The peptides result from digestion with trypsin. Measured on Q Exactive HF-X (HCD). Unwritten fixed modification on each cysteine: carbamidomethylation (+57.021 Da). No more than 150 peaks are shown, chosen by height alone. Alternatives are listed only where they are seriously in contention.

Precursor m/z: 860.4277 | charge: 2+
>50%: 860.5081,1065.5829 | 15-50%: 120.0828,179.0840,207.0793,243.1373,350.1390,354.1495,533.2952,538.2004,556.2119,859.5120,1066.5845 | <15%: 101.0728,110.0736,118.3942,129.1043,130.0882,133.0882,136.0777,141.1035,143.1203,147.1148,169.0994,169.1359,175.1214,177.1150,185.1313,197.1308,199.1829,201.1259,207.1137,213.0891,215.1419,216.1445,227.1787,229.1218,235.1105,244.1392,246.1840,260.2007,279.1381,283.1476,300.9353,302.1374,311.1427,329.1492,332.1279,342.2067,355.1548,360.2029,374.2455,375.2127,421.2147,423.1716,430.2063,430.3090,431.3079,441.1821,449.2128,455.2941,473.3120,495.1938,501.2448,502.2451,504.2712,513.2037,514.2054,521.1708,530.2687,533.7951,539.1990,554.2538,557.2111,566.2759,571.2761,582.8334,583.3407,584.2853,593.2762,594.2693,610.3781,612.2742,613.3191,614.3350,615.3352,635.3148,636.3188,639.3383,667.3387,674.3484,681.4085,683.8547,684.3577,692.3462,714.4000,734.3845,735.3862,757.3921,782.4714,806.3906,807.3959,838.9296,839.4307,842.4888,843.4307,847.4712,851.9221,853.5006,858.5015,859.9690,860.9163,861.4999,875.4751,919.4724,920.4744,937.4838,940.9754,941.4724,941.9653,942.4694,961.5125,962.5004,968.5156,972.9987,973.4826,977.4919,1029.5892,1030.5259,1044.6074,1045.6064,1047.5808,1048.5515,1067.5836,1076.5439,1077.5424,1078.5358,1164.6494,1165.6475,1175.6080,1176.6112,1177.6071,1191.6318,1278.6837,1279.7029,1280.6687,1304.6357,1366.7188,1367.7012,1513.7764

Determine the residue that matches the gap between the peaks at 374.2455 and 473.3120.
Subtraction gives 99.0665, which matches the residue mass of valine (V) (99.0684).

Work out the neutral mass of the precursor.
Neutral mass = 2 × (m/z − 1.00728) = 1718.841 Da.

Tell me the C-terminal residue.
K, that is, lysine.

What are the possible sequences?
(carb)-YFSDVPDATAHVNLK
Confidence in the match: fairly high

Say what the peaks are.
110.07: H immonium; 120.08: F immonium; 129.10: y1-H2O; 130.09: y1-NH3; 136.08: Y immonium; 147.11: y1; 169.14: int(VP-CO); 179.08: a1; 197.13: int(VP); 207.08: b1; 207.11: int(FS-CO); 213.09: int(PD); 235.11: int(FS); 260.20: y2; 302.14: int(SDV); 332.13: int(FSD-H2O); 350.14: int(FSD); 354.15: b2; 355.15: b2 13C; 374.25: y3; 423.17: b3-H2O; 441.18: b3; 449.21: int(FSDV); 473.31: y4; 533.30: y10^2+; 533.80: y10^2+ 13C; 538.20: b4-H2O; 539.20: b4-H2O 13C; 556.21: b4; 557.21: b4 13C; 582.83: y11^2+; 583.34: y11^2+ 13C; 593.28: int(PDATAH); 610.38: y5; 681.41: y6; 683.85: y13^2+; 684.36: y13^2+ 13C; 757.39: y14^2+; 782.47: y7; 851.92: p-NH3^2+; 853.50: y8; 1047.58: y10-H2O; 1048.55: y10-NH3; 1065.58: y10; 1066.58: y10 13C; 1067.58: y10 13C2; 1164.65: y11; 1165.65: y11 13C; 1366.72: y13; 1513.78: y14

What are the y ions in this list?
y1, y2, y3, y4, y5, y6, y7, y8, y10, y11, y13 and y14.

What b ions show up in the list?
b1, b2, b3 and b4.

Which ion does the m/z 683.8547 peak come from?
m/z 683.8547 is due to y13^2+, that is, the last 13 residues (SDVPDATAHVNLK), charge 2+.